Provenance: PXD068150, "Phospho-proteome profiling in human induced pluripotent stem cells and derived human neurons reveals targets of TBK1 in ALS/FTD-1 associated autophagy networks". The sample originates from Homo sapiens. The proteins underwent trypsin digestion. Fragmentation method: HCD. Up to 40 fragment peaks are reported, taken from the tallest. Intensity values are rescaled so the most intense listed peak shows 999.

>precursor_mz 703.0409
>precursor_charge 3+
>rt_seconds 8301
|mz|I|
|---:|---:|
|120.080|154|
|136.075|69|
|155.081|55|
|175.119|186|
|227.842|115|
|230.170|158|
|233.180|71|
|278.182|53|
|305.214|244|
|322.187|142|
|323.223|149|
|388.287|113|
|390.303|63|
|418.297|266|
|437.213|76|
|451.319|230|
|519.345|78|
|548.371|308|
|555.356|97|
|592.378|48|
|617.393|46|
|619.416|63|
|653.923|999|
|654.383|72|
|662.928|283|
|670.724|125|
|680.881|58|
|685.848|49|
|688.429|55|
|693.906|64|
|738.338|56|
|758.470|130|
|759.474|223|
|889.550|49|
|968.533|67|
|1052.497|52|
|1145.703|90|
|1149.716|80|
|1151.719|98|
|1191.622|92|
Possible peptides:
* [TMTpro]-LHLGTTQNSLTEADFR [strong]
Intensity explained: 26%
Cleavages seen: 7 of 15
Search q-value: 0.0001
Source protein: Vacuolar protein sorting-associated protein 4B (VPS4B, O75351)
Species: Homo sapiens
Stretches of unproven order: L3-Q7, N8-L10, T11-A13
Peak assignments: 120.080 [F immonium] | 175.119 [y1] | 278.182 [b2++] | 305.214 [whole tag] | 322.187 [y2] | 390.303 [a1] | 418.297 [b1] | 437.213 [y3] | 555.356 [b2] | 738.338 [y6] | 1052.497 [y9]